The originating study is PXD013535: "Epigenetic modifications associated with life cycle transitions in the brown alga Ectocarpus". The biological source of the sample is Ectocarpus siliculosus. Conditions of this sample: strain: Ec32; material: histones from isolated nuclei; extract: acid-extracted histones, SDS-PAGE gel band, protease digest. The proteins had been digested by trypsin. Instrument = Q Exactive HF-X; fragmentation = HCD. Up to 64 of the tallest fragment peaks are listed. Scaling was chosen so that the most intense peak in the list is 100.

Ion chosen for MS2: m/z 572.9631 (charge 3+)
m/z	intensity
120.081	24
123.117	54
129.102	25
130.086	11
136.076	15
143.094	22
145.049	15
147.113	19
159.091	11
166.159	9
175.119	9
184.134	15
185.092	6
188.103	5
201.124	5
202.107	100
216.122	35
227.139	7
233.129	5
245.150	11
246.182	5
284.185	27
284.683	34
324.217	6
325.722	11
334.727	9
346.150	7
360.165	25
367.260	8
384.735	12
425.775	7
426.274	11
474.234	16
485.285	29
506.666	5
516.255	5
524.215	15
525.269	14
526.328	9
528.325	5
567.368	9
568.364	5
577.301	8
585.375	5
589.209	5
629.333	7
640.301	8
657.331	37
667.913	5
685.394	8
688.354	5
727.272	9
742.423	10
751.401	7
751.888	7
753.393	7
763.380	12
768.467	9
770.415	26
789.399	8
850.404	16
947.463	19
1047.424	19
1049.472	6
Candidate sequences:
#1 NTGRVELPSWCDLVK, 99%
Modified residues: none | Theoretical neutral mass: 1715.8665 Da | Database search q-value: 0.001 | From protein: 40S ribosomal protein S19 (Esi_0187_0055, D7FP92) | Residues: 29-43 | Organism: Ectocarpus siliculosus
Marked peaks: 657.331: b6; 770.415: b7; 129.102: y1-H2O; 147.113: y1; 947.463: y8; 474.234: y8(2+); 850.404: y7; 763.380: y6; 130.086: y1-NH3; 159.091: immonium W; 742.423: a7; 577.301: y5; 640.301: b6-NH3; 629.333: a6; 753.393: b7-NH3; 751.401: y13(2+); 246.182: y2; 188.103: a2; 589.209: int. PSWCD